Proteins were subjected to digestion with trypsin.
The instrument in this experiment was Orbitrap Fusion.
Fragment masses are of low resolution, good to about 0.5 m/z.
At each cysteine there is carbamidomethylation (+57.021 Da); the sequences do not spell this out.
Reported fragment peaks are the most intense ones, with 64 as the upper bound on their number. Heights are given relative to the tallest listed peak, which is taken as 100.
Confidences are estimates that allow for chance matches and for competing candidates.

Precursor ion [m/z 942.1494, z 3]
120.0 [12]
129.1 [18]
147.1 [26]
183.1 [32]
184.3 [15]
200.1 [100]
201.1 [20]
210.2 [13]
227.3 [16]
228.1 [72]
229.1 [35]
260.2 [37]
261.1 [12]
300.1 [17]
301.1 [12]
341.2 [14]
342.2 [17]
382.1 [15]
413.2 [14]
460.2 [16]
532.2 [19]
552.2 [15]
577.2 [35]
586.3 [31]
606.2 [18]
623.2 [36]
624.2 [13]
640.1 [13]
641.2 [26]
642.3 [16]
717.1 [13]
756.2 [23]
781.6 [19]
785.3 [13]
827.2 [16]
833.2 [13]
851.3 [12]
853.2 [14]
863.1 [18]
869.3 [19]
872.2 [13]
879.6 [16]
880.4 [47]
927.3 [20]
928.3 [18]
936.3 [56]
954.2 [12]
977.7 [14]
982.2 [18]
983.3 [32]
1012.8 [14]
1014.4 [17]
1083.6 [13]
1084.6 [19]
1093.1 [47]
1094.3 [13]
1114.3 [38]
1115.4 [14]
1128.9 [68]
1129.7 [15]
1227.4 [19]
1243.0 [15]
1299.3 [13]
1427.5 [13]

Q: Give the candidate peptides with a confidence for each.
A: QVINNACATQAILSLLMNLDHEDIK [0.99]

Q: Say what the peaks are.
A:
147.1	y1
260.2	y2
641.2	y5
756.2	y6
869.3	y7
983.3	y8
1114.3	y9
1427.5	y12
863.1	y15++
927.3	y16++
977.7	y17++
1093.1	y19++
1128.9	y20++
1243.0	y22++
1299.3	y23++
228.1	b2
341.2	b3
640.1	b6
586.3	b11++
851.3	y7-H2O
1083.6	b20-H2O++
200.1	a2
552.2	b5-NH3 or y14+++
623.2	b6-NH3 or y5-H2O
936.3	p-H2O+++
1115.4	y9 iso1

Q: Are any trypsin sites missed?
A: The peptide contains none.

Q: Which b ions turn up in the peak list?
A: b2, b3, b6 and b11.

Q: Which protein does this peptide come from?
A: Ubiquitin carboxyl-terminal hydrolase (Uch-L5, Q9XZ61, Drosophila melanogaster), residues 80 to 104.